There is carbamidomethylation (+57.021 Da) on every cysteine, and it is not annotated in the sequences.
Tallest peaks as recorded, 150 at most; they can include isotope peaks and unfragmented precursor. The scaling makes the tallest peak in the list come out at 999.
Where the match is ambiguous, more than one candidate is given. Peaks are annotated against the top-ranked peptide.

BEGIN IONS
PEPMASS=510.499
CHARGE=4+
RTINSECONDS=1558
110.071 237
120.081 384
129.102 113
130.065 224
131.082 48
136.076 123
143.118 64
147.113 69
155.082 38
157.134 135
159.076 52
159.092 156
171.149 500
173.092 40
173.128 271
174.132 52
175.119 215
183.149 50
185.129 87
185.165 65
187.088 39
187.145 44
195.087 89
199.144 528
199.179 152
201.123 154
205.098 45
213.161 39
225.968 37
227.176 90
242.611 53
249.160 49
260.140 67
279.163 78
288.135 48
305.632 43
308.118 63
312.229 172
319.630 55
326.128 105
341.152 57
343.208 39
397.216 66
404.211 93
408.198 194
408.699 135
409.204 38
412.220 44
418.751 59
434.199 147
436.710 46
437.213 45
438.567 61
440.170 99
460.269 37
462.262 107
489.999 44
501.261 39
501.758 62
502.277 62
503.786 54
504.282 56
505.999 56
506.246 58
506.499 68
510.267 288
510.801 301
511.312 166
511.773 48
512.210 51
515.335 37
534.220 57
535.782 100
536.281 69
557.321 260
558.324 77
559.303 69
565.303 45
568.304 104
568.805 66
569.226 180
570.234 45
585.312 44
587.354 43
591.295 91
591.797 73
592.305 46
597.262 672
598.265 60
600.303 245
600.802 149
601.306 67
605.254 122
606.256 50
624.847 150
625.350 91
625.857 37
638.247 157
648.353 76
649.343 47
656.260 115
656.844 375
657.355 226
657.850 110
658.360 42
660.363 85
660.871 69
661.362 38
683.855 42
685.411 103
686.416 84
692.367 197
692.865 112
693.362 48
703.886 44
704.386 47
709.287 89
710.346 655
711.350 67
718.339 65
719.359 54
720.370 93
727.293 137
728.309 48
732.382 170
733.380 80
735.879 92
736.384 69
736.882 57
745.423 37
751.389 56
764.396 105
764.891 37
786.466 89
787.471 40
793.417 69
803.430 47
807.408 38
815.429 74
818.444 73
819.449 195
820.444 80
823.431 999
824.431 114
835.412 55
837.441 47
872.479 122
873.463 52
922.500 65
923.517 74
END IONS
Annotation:
- 175.12: y1 +R
- 460.27: y3 +WV
- 557.32: y4 +P
- 279.16: y4++
- 685.41: y5 +K
- 343.21: y5++
- 786.47: y6 +T
- 923.52: y7 +H
- 462.26: y7++
- 535.78: y8++ +M(ox)
- 600.30: y9++ +E
- 656.84: y10++ +L
- 692.37: y11++ +A
- 735.88: y12++ +S
- 764.40: y13++ +G
- 195.09: b2 +HG
- 326.13: b3 +M
- 512.21: b4 +W
- 569.23: b5 +G
- 656.26: b6 +S
- 727.29: b7 +A
- 503.79: y8-CH4SO++
- 568.30: y9-CH4SO++
- 591.30: y9-H2O++
- 624.85: y10-CH4SO++
- 660.36: y11-CH4SO++
- 683.86: y11-NH3++
- 308.12: b3-H2O
- 638.25: b6-H2O
- 319.63: b6-H2O++
- 709.29: b7-H2O
- 506.00: precursor-H2O++++
- 506.25: precursor-NH3++++
- 110.07: immonium H
- 159.09: immonium W
- 506.50: precursor-NH3++++ 13C
- 536.28: y8++ 13C
- 558.32: y4 13C
- 568.81: y9-CH4SO++ 13C
- 570.23: b5 13C
- 591.80: y9-H2O++ 13C
- 600.80: y9++ 13C
- 601.31: y9++ 13C2
- 625.35: y10-CH4SO++ 13C
- 625.86: y10-CH4SO++ 13C2
- 686.42: y5 13C
- 692.87: y11++ 13C
- 693.36: y11++ 13C2
- 736.38: y12++ 13C
- 736.88: y12++ 13C2
- 764.89: y13++ 13C
- 787.47: y6 13C
First choice: HGMWGSALEM(ox)HTKPWVR (confidence 99%)
Mods: oxidation on M10; Molecular formula: C91H135N27O23S2; Explained intensity: 32%; Cleavages seen: 14 of 16; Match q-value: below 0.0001; Neutral mass: 2037.967 Da; Residues the ladder does not order: H1-G2, W15-V16
Looks chimeric with: VVILYSGDR, charge 2, m/z 511.29; its peaks: b2 199.14, b3 312.23, y4 434.20, y5 597.26, y6 710.35, y7 823.43, y8 922.50

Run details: The sample comes from Scophthalmus maximus. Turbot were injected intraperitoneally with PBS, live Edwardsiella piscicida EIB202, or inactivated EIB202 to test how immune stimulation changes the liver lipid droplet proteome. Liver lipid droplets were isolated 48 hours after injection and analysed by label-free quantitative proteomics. Sample conditions: material: liver lipid droplets; time: 48 hours post-injection; treatment: PBS injection (control). The proteins underwent trypsin digestion. Instrument used: Q Exactive HF. Fragmentation used: HCD.